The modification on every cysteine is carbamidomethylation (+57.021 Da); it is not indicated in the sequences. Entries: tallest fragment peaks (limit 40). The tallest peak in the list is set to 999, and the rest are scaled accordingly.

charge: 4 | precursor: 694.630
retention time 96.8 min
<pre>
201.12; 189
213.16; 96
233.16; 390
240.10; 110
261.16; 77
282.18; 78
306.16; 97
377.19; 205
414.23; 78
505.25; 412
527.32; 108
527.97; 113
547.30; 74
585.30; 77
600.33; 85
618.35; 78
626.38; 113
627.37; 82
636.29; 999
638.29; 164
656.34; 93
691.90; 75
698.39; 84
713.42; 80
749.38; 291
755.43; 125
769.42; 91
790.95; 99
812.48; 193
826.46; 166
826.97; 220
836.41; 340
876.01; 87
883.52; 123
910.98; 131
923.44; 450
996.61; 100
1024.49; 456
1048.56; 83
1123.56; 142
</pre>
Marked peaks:
y_2 306.16
y_3 377.19
y_4 505.25
y_5 636.29
y_6 749.38
y_7 836.41
y_8 923.44
y_9 1024.49
y_10 1123.56
b_2 213.16
b_5 527.32
b_6 626.38
b_7 713.42
b_8 812.48
b_9 883.52
b_10 996.61
b_12 2+ 627.37
b_14 2+ 755.43
b_15 2+ 790.95
b_16 2+ 826.46
internal VT 201.12
internal VKGE 414.23
b_16 2+ M+1 826.97
Call: IVKGEVSVALKEQQAAVTSSIMQAMR via the M+1 peak
Confidence: highly likely, 90%
Other contenders: none
PTMs: none | Calculated monoisotopic mass: 2773.4830 Da | Share of listed intensity explained: 73% | Backbone bonds with an ion: 19 of 25 | Protein match: Enhancer of mRNA-decapping protein 4 (EDC4, Q6P2E9)

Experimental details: The sample originates from Homo sapiens. Sample conditions: material: cultured cells; fraction: HILIC fraction 10. Proteolysis: trypsin. Fragmentation technique: HCD.